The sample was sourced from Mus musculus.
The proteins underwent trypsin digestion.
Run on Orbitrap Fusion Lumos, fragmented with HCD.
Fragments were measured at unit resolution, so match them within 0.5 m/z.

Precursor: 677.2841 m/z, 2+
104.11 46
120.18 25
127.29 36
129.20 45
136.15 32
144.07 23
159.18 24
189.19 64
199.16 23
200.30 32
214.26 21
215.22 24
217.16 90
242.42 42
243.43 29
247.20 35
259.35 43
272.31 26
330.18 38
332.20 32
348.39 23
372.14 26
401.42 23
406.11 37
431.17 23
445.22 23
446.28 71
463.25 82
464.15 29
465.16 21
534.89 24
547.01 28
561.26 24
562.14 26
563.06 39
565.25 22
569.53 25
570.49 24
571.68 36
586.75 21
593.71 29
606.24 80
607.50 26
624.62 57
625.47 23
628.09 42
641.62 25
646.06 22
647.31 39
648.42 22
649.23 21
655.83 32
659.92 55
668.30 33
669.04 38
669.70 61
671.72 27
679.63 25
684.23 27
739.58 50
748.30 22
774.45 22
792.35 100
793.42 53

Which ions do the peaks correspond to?
ion	m/z
M immonium	104.11
W immonium	159.18
a2	189.19
b2-H2O	199.16
b2	217.16
b3-H2O	330.18
y3	332.20
b4-H2O	445.22
y4	446.28
b4	463.25
b4 isotope	464.15
b5	562.14
y9++	569.53
y5	606.24
precursor-H2O++	668.30
b6	748.30
y6	792.35
y6 isotope	793.42

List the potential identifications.
DTMDVWC[+57.0215]NGQK
Certainty: 0.99

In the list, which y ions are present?
y3, y4, y5, y6 and y9.